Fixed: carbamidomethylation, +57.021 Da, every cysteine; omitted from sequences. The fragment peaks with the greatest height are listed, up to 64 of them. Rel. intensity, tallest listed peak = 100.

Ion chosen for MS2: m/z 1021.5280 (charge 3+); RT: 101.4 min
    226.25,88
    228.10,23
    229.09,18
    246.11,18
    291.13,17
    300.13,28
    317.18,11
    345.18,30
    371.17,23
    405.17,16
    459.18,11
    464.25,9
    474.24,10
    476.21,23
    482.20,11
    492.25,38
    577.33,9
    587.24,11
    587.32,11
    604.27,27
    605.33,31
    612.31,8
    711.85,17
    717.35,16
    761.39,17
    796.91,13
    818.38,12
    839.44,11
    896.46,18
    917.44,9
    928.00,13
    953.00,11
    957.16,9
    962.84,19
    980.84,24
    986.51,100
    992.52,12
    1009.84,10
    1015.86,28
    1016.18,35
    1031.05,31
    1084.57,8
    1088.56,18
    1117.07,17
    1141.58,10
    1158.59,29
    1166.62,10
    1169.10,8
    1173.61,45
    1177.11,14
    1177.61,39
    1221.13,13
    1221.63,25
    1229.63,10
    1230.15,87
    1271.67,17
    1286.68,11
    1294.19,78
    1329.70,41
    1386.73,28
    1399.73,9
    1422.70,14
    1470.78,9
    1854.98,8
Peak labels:
* 228.10 = b3-H2O
* 229.09 = NN internal
* 246.11 = b3
* 291.13 = y3
* 300.13 = ANN internal
* 317.18 = a4
* 345.18 = b4
* 371.17 = ANNA internal
* 405.17 = y4
* 459.18 = y5-NH3
* 464.25 = a5
* 474.24 = b5-H2O
* 476.21 = y5
* 492.25 = b5
* 577.33 = a6
* 587.24 = y6-NH3
* 587.32 = b6-H2O
* 604.27 = y6
* 605.33 = b6
* 711.85 = b15 2+
* 717.35 = y7
* 761.39 = b16 2+
* 796.91 = b17 2+
* 839.44 = b8
* 896.46 = b9
* 953.00 = b20 2+
* 1031.05 = b21 2+
* 1088.56 = b22 2+
* 1117.07 = b23 2+
* 1158.59 = y11
* 1173.61 = b24 2+
* 1229.63 = y25 2+
* 1230.15 = b25 2+
* 1271.67 = y12
* 1294.19 = b26 2+
* 1329.70 = b27 2+
* 1386.73 = b28 2+
* 1399.73 = y13
* 1422.70 = b15
* 1470.78 = y14
Rank 1: SSAVFIPHGPGAVSDVAAQIRN(deam)GLLQANNAS
Conf.: 98%
Lower-ranked matches: none close
Modifications: deamidation on N22 | Formula: C132H212N40O44 | Calculated monoisotopic mass: 3061.5581 Da | Error: +1.3 ppm | Matched intensity: 63% | Cleavages seen: 20 of 30 | Protein: Hypersensitive-induced response protein 3 (HIR3, Q9SRH6) | Species: Arabidopsis thaliana | Precursor neutral mass: 3061.562 Da | Stretches of unproven order: S1-A3, P7-H8, P10-D15, N29-S31

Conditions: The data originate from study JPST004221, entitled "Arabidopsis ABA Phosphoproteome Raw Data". Source species: Arabidopsis thaliana. Phosphopeptides enriched by HAMMOC (hydroxy acid-modified metal oxide chromatography); label-free quantification by data-dependent acquisition on a Q Exactive. Sample conditions: strain: Col-0; genotype: wild type; material: root; treatment: abscisic acid (ABA); dose: 50 µM; time: 0 min; extract: phosphopeptide enrichment (HAMMOC). Cleaved with trypsin. Instrument used: Q Exactive. Fragmentation used: HCD.